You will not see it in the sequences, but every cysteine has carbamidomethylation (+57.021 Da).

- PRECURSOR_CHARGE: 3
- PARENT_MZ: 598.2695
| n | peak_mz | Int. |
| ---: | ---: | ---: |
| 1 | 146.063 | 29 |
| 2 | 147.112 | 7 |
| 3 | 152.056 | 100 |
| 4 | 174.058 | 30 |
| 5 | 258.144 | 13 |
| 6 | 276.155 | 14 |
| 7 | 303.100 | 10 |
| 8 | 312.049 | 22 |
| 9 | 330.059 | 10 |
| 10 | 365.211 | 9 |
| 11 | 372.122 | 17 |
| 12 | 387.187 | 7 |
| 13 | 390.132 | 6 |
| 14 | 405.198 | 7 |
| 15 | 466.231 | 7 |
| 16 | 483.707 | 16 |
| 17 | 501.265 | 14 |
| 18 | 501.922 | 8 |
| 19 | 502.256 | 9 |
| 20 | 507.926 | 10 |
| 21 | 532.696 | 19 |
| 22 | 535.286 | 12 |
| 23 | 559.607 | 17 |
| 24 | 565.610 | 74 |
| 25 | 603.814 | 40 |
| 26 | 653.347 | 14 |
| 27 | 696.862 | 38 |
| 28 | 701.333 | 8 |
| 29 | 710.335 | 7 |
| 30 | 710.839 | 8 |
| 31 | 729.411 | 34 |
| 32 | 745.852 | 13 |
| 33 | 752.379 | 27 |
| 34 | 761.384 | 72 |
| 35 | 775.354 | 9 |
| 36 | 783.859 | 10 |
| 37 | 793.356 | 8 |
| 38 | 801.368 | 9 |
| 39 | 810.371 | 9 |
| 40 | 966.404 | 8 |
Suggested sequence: [+42.0106]-MESVHS[+79.9663]RDPVKEEK
Probability: 99%
PTMs: acetylation on the N-terminus and phosphorylation on S6; Elemental formula: C71H118N21O29PS; Mass error: +0.2 ppm; Bond coverage: 7 of 13; Measured neutral mass: 1791.787 Da
Matched peaks: {"147.112": "y1", "276.155": "y2", "405.198": "y3", "729.411": "y6", "365.211": "y6²⁺", "745.852": "y12²⁺", "810.371": "y13²⁺", "174.058": "b1", "303.100": "b2", "390.132": "b3", "532.696": "b8²⁺", "258.144": "y2-H2O", "387.187": "y3-H2O", "535.286": "y9-H3PO4²⁺", "603.814": "y10-H3PO4²⁺", "653.347": "y11-H3PO4²⁺", "696.862": "y12-H3PO4²⁺", "761.384": "y13-H3PO4²⁺", "801.368": "y13-H2O²⁺", "372.122": "b3-H2O", "966.404": "b8-H3PO4", "483.707": "b8-H3PO4²⁺", "710.335": "b12-H3PO4²⁺", "146.063": "a1", "565.610": "precursor-H3PO4³⁺", "710.839": "b12-H3PO4²⁺ 13C"}

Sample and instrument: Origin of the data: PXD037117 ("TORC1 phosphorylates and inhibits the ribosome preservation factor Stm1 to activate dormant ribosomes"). Species in the dataset: Saccharomyces cerevisiae and Homo sapiens. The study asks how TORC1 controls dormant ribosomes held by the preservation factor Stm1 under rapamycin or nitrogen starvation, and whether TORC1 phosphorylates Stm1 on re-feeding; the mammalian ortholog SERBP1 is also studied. The sample: extract: phosphopeptides (Fe(III)-IMAC enrichment). Instrument for these spectra: Orbitrap Fusion Lumos.